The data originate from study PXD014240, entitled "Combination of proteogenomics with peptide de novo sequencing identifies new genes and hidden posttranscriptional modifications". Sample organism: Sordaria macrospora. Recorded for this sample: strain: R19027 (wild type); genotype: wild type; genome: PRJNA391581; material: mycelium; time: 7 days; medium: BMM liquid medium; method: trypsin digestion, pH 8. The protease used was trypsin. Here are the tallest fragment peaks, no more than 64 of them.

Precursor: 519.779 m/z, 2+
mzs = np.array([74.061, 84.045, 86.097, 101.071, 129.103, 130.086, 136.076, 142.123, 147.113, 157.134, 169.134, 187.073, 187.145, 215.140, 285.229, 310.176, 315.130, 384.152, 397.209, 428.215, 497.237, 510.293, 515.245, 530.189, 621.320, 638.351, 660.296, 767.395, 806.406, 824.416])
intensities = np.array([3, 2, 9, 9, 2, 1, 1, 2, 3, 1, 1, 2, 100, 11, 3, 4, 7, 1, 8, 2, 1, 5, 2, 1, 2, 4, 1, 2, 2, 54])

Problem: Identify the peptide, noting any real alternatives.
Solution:
- TIGEQLSYK (confident, 99%)

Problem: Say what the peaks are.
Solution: {"74.061": "a(1)", "84.045": "E-H2O immonium", "86.097": "L/I immonium", "101.071": "Q immonium", "129.103": "y(1)-H2O", "130.086": "y(1)-NH3", "136.076": "Y immonium", "147.113": "y(1)", "187.073": "int. GE", "187.145": "a(2)", "215.140": "b(2)", "310.176": "y(2)", "315.130": "int. GEQ", "397.209": "y(3)", "428.215": "int. IGEQ", "510.293": "y(4)", "621.320": "y(5)-NH3", "638.351": "y(5)", "767.395": "y(6)", "806.406": "y(7)-H2O", "824.416": "y(7)"}